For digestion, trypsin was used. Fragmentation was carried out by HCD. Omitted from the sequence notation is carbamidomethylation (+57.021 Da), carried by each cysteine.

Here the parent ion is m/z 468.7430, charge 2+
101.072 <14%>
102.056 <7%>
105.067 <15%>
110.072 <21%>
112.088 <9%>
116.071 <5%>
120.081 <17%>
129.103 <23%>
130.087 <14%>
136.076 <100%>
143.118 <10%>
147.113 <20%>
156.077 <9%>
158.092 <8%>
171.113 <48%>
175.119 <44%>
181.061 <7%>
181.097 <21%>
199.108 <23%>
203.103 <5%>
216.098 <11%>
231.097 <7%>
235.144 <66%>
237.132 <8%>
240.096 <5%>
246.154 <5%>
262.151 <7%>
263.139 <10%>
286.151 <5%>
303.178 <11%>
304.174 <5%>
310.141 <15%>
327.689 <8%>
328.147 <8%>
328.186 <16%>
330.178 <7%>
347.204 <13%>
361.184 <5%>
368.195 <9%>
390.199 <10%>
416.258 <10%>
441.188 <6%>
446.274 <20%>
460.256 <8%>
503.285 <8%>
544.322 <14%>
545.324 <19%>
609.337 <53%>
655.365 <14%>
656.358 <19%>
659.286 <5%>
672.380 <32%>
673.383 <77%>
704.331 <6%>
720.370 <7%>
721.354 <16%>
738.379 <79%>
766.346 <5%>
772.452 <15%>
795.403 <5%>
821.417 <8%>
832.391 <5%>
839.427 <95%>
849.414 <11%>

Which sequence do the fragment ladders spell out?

The 2+ precursor ion, m/z 468.7430, has neutral mass 935.471 Da.

Starting from water plus a proton (19.018), the y series reads from the C-terminus:
y1 175.119: +156.101 = R
y2 246.154: +71.035 = A
y3 347.204: +101.050 = T
y4 446.274: +99.070 = V
y5 609.337: +163.063 = Y
y6 738.379: +129.042 = E
y7 839.427: +101.048 = T
Step from the final y ion to the whole peptide (MH+): 97.05 = P

Matched to PTEYVTAR, 935.471 Da calc.

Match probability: 0.99
Identified fragments: 136.076 -> immonium Y | 839.427 -> y7 | 738.379 -> y6 | 235.144 -> internal YV-CO | 609.337 -> y5 | 171.113 -> a2 | 175.119 -> y1 | 199.108 -> b2 | 181.097 -> b2-H2O | 446.274 -> y4 | 721.354 -> y6-NH3 | 310.141 -> b3-H2O | 347.204 -> y3 | 263.139 -> internal YV | 112.088 -> immonium R-NH3 | 821.417 -> y7-H2O | 158.092 -> y1-NH3 | 231.097 -> internal TE | 720.370 -> y6-H2O | 330.178 -> y3-NH3 | 102.056 -> immonium E | 361.184 -> y6-NH3++ | 203.103 -> internal TE-CO | 246.154 -> y2